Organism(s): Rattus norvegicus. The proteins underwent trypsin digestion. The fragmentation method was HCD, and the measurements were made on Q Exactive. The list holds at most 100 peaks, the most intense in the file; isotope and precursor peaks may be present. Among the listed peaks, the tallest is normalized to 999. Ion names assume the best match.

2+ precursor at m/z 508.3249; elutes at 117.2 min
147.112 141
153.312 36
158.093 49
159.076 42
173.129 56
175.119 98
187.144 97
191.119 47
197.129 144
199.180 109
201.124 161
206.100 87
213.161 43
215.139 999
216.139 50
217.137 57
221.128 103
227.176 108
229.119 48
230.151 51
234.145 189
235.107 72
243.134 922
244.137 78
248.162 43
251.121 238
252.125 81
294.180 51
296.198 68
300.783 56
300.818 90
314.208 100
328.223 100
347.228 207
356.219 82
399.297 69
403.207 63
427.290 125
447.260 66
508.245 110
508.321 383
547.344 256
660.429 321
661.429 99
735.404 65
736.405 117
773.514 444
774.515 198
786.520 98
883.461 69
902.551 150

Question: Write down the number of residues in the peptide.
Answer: Length: 9 residues.

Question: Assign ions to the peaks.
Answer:
147.11,y1
234.15,y2
347.23,y3
547.34,y5
660.43,y6
773.51,y7
902.55,y8
243.13,b2
356.22,b3
215.14,a2
328.22,a3
508.32,precursor^2
173.13,int(TV-28)
199.18,int(IL-28)
201.12,int(TV)
213.16,int(VL)
227.18,int(IL)
296.20,int(LTV-18)
314.21,int(LTV)
427.29,int(ILTV)
244.14,b2+i
661.43,y6+i
774.52,y7+i

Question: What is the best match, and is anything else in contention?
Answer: LEILTVLSK, near certain, 99%

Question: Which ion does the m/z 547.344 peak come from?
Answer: m/z 547.344 is labelled y5, which refers to the last 5 residues (TVLSK), charge 1+.